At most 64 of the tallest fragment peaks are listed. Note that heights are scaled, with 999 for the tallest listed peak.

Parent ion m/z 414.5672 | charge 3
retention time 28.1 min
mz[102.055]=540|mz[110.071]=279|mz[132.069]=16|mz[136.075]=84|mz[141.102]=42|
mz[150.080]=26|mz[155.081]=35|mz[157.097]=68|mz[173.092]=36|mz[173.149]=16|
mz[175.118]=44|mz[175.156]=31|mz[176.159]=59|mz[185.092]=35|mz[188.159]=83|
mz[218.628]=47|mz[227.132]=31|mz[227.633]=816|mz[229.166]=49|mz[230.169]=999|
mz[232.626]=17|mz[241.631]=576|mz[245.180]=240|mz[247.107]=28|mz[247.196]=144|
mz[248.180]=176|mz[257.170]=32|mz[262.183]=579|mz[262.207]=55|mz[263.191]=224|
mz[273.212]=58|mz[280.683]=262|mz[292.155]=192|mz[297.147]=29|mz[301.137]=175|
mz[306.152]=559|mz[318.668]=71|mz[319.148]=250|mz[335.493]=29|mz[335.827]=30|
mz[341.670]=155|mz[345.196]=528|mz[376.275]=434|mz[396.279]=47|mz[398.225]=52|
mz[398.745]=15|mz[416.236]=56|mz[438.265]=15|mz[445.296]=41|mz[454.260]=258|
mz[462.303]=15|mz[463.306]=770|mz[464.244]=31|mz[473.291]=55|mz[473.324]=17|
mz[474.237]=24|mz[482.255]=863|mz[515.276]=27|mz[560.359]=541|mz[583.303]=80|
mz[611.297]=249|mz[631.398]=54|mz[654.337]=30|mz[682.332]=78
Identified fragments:
  376.275 y1
  463.306 y2
  560.359 y3
  280.683 y3++
  631.398 y4
  345.196 b1
  482.255 b2
  241.631 b2++
  611.297 b3
  306.152 b3++
  682.332 b4
  341.670 b4++
  445.296 y2-H2O
  464.244 b2-H2O
  232.626 b2-H2O++
  297.147 b3-H2O++
  454.260 a2
  583.303 a3
  654.337 a4
  157.097 internal PS-CO
  185.092 internal PS
  102.055 immonium E
  110.071 immonium H
  230.169 intact tag
Top candidate: [+229.1629]-DHEAPSK[+229.1629]
Confidence: 99%
Formula: C48[13C]8H90N12[15N]2O17
Mass error: -1.6 ppm
Share of listed intensity explained: 65%
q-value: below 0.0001
Protein: Cell growth-regulating nucleolar protein (Lyar, Q08288)
Measured neutral mass: 1240.680 Da
Residues whose order the peaks leave open: none

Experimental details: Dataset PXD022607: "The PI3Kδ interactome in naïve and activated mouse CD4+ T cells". Organism(s): Mus musculus. The sample: material: CD4+ T cell blasts; extract: streptavidin affinity purification; mixed: p110δ-AviTag vs control pull-down, unstimulated vs TCR-stimulated. Digestion enzyme: trypsin. Acquisition: HCD on Q Exactive Plus.